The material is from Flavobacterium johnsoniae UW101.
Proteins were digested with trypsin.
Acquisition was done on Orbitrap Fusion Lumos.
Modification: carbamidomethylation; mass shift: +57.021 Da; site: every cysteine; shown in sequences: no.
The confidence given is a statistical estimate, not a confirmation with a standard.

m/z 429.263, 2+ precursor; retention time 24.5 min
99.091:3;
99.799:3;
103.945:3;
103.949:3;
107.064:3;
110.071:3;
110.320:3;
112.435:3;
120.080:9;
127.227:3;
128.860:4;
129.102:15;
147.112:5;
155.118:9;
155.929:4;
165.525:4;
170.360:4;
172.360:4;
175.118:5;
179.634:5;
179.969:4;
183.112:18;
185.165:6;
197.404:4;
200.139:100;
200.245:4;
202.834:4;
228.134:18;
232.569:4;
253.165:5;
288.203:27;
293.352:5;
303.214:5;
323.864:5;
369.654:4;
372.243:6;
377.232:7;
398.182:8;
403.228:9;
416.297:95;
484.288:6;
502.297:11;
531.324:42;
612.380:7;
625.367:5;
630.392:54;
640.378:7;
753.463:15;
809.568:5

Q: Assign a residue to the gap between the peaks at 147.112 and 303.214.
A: The two peaks differ by 156.102; this matches arginine (R), residue mass 156.101.

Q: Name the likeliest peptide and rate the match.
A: {"NLVDIRK": "very high"}

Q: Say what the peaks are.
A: 147.112 = y1 | 303.214 = y2 | 416.297 = y3 | 531.324 = y4 | 630.392 = y5 | 372.243 = y6 2+ | 228.134 = b2 | 129.102 = y1-H2O | 612.380 = y5-H2O | 200.139 = a2 | 484.288 = int. VDIR

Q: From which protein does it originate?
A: Sporulation domain protein (Fjoh_1633, A5FJF0), residues 111 to 117.

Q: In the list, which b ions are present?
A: b2.

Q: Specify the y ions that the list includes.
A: y1, y2, y3, y4, y5 and y6.

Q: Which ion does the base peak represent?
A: The m/z 200.139 peak is a2, meaning the first 2 residues (NL), charge 1+, minus CO.